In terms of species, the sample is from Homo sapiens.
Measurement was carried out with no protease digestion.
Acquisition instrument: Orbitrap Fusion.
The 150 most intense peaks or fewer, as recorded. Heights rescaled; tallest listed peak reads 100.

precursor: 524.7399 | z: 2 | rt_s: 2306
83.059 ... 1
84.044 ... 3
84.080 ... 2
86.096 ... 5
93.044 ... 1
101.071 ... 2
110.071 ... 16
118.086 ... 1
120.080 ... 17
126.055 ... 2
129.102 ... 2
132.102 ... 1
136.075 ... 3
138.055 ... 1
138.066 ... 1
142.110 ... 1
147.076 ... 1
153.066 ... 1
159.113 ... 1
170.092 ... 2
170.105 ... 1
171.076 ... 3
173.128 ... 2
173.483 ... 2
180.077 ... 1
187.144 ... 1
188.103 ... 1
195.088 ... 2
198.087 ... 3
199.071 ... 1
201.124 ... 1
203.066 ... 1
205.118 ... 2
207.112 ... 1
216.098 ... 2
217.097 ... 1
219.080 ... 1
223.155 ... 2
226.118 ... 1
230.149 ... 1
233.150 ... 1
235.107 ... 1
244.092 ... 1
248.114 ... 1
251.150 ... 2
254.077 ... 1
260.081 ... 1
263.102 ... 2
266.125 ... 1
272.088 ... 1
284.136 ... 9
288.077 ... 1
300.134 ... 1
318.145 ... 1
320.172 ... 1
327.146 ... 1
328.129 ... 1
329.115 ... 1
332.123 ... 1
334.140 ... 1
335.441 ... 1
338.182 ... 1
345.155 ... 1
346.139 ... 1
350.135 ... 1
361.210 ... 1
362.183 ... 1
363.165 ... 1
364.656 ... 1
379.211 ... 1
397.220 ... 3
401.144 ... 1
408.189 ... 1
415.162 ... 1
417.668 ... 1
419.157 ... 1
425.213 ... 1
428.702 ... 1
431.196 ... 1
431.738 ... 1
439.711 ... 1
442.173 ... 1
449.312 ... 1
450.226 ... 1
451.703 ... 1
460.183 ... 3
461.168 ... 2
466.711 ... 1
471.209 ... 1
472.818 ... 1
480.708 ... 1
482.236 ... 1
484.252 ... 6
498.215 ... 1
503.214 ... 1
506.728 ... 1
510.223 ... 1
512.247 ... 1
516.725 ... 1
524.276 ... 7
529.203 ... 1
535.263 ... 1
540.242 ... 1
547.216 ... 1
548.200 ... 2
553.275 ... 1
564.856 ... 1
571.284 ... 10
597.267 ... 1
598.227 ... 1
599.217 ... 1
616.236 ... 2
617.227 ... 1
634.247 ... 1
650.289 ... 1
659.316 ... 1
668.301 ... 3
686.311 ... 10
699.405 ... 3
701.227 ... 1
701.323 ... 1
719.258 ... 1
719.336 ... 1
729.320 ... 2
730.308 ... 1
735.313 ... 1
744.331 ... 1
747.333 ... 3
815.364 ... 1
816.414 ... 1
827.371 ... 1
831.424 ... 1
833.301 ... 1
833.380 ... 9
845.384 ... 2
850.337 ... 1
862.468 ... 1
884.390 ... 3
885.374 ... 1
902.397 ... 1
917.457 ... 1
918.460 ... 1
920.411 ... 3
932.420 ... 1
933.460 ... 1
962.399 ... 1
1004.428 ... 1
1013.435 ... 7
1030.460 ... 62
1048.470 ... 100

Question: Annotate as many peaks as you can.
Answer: 84.044 immonium Q-NH3, 86.096 immonium L/I, 101.071 a1, 110.071 immonium H, 120.080 immonium F, 147.076 y2, 188.103 a2, 198.087 b2-H2O, 199.071 b2-NH3, 216.098 b2, 266.125 y3-H2O, 284.136 y3, 320.172 internal SLH-H2O, 332.123 internal SFD-H2O, 338.182 internal SLH, 345.155 b3-H2O, 346.139 b3-NH3, 350.135 internal SFD, 363.165 b3, 379.211 y4-H2O, 397.220 y4, 408.189 y8-H2O++, 425.213 internal SSLH, 451.703 b8++, 460.183 b4-H2O, 461.168 b4-NH3, 471.209 b9-H2O++, 484.252 y5, 547.216 b5-H2O, 548.200 b5-NH3, 553.275 y6-H2O, 571.284 y6, 634.247 b6-H2O, 668.301 y7-H2O, 686.311 y7, 747.333 b7-H2O, 815.364 y8-H2O, 833.380 y8, 884.390 b8-H2O, 885.374 b8-NH3, 902.397 b8, 920.411 y9, 1048.470 prec

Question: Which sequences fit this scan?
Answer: {"QSFDSSLHGA": "99%"}
Another precursor seems to contribute: AM(ox)PQSGTGVSV, charge 2, m/z 525.25; its peaks: 118.086 y1, 205.118 y2, 219.080 b2, 361.210 y4, 831.424 y9, 845.384 b9, 932.420 b10